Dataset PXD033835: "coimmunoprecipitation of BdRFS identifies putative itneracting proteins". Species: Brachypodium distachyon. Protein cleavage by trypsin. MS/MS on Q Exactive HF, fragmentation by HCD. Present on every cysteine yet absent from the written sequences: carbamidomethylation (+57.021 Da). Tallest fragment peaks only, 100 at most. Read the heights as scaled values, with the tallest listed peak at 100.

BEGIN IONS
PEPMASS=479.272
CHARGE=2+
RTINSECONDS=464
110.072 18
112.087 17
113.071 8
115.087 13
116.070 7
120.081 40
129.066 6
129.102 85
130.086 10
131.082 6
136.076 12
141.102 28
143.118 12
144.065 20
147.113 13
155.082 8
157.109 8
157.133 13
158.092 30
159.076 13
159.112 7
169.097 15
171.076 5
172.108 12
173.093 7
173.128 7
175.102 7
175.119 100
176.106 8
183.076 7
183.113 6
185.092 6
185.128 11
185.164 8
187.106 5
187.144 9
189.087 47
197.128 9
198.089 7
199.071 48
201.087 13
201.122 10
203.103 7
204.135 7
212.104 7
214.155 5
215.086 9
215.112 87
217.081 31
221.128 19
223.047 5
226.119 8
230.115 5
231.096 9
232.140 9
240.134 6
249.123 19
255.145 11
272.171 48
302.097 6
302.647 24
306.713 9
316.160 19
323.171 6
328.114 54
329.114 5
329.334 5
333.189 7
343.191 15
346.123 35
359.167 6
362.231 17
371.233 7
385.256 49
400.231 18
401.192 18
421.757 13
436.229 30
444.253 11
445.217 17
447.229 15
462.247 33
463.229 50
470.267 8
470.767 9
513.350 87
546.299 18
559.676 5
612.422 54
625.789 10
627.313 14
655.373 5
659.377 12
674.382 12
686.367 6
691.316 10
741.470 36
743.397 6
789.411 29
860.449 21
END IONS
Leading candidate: DTEVKLPR
Reliability: 99%
PTMs: none
Cleavages seen: 7 of 7
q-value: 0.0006
Source protein: Suppressor of forked domain-containing protein (LOC100829074, I1GY59)
Residues: 32-39
Residues the ladder does not order: none
Fragment ions: 112.087 = R-NH3 immonium, 157.109 = y1-H2O, 158.092 = y1-NH3, 175.119 = y1, 189.087 = a2, 199.071 = b2-H2O, 217.081 = b2, 255.145 = y2-NH3, 272.171 = y2, 306.713 = y5++, 328.114 = b3-H2O, 346.123 = b3, 362.231 = y6-H2O++, 371.233 = y6++, 385.256 = y3, 421.757 = y7++, 470.267 = precursor-H2O++, 470.767 = precursor-H2O++ iso1, 513.350 = y4, 612.422 = y5, 686.367 = b6